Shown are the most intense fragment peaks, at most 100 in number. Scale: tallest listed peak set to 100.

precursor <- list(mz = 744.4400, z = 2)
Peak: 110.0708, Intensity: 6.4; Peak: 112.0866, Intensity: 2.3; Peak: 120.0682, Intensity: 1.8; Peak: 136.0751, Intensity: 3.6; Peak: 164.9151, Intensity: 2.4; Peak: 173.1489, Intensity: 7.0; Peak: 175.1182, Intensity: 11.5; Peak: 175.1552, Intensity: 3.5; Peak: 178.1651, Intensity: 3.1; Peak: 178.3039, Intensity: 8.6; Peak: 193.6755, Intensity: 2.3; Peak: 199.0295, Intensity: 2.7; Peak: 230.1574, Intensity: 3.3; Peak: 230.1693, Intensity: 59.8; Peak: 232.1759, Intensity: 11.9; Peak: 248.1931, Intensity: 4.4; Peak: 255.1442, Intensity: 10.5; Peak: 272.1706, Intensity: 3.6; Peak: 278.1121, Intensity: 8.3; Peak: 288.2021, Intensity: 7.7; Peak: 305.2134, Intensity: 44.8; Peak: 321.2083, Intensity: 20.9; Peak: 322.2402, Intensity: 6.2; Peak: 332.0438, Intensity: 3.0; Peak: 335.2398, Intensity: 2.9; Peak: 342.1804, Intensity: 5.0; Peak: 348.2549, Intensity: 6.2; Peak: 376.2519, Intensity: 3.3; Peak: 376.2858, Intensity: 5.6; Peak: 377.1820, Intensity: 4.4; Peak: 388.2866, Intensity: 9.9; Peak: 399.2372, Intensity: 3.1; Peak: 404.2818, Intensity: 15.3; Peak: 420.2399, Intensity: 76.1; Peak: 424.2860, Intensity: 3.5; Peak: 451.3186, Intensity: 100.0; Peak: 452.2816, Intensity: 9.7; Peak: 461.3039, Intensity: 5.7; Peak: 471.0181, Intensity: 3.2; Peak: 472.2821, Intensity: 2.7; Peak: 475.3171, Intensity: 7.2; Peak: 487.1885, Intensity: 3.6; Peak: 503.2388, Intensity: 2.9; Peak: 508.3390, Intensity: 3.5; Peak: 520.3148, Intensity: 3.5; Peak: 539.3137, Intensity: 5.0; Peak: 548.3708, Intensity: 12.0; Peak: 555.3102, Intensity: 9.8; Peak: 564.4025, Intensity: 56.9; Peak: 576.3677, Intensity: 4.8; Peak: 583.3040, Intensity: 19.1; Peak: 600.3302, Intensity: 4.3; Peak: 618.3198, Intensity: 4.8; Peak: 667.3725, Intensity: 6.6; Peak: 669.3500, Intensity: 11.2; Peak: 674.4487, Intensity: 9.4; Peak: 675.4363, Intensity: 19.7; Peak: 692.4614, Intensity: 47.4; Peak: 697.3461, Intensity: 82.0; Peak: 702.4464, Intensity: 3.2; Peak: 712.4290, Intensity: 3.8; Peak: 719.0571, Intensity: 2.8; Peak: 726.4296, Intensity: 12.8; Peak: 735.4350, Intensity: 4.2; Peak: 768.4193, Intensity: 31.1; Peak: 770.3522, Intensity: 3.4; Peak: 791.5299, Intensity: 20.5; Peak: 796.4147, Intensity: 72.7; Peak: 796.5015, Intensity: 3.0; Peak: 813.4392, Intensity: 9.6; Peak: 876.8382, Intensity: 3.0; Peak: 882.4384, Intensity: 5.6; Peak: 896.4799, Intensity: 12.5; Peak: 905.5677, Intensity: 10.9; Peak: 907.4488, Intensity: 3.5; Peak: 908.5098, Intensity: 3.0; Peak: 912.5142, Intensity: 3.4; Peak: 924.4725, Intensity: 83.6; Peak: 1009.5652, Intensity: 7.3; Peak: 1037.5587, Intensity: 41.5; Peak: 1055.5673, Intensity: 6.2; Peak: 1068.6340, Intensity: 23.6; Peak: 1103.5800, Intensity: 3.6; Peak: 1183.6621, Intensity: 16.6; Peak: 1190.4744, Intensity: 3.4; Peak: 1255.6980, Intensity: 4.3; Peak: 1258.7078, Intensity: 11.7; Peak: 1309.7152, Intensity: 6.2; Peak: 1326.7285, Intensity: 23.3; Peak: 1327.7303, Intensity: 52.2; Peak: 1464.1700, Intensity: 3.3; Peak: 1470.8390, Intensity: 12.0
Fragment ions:
* 451.3186 = y1 +K[TMTpro]
* 564.4025 = y2 +I
* 692.4614 = y3 +Q
* 791.5299 = y4 +V
* 905.5677 = y5 +N
* 1068.6340 = y6 +Y
* 420.2399 = b1 +[TMTpro]-D
* 583.3040 = b2 +Y
* 697.3461 = b3 +N
* 796.4147 = b4 +V
* 924.4725 = b5 +Q
* 1037.5587 = b6 +I
* 674.4487 = y3-18
* 675.4363 = y3-17
* 907.4488 = b5-17
* 555.3102 = a2
* 669.3500 = a3
* 768.4193 = a4
* 896.4799 = a5
* 1009.5652 = a6
* 735.4350 = prec-18(2+)
* 278.1121 = int(YN)
* 377.1820 = int(YNV)
* 136.0751 = imm(Y)
* 305.2134 = tag ion
Candidate: [TMTpro]-DYNVQIK[TMTpro]
P(correct): 99%
Not ruled out: none
Modifications: a TMTpro tag on the N-terminus and a TMTpro tag on K7
Precursor mass error: +0.9 ppm
Bonds covered: 6 of 6
Protein: Vigilin (Hdlbp, Q8VDJ3)
Residues: 902-908
Species: Mus musculus
Measured neutral mass: 1486.865 Da

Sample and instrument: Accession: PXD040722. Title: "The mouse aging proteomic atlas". Taxonomy: Mus musculus. The sample: strain: C57BL/6J; genotype: wild type; mixed in run: ages 6, 15, 24 and 30 months. Protein cleavage by trypsin. The mass spectrometer used for acquisition was Orbitrap Fusion Lumos.